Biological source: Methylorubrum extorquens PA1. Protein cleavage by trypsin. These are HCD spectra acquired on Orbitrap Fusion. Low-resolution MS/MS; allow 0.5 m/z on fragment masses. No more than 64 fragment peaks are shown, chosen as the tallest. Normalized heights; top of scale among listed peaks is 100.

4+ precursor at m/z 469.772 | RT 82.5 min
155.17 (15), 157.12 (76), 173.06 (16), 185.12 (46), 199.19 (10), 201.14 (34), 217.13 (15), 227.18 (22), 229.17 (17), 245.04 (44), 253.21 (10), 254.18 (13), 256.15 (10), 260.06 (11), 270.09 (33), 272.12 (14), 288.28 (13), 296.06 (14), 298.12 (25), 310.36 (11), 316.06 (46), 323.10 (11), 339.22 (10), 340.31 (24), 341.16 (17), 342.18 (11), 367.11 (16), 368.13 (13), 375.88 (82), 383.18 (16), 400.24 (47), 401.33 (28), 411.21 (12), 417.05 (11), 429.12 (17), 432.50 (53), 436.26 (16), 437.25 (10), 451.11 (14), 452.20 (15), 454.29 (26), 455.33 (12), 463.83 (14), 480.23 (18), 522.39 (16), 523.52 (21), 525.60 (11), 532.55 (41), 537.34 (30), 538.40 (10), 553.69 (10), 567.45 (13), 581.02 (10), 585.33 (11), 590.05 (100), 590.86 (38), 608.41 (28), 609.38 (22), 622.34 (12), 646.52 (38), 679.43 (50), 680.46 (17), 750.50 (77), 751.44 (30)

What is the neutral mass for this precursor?
That works out to 1875.059 Da: (m/z − 1.00728) × 4.

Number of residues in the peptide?
18 amino acid residues.

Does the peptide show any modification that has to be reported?
No, none to report.

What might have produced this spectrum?
ALLSSILDEAIAAAHPRK
Match confidence: 0.99

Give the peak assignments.
157.12 a(2); 185.12 b(2); 375.88 y(7)(2+); 400.24 y(3); 432.50 y(8)(2+); 454.29 b(5)-H2O; 532.55 y(10)(2+); 537.34 y(4); 538.40 y(4) iso1; 585.33 b(6); 590.05 y(11)(2+); 608.41 y(5); 646.52 y(12)(2+); 679.43 y(6); 750.50 y(7); 751.44 y(7) iso1

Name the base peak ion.
m/z 590.05 corresponds to y(11)(2+), i.e. the last 11 residues (DEAIAAAHPRK), charge 2+.

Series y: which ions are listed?
y3, y4, y5, y6, y7, y8, y10, y11 and y12.

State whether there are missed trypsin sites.
The enzyme failed to cut after R17, giving a count of 1.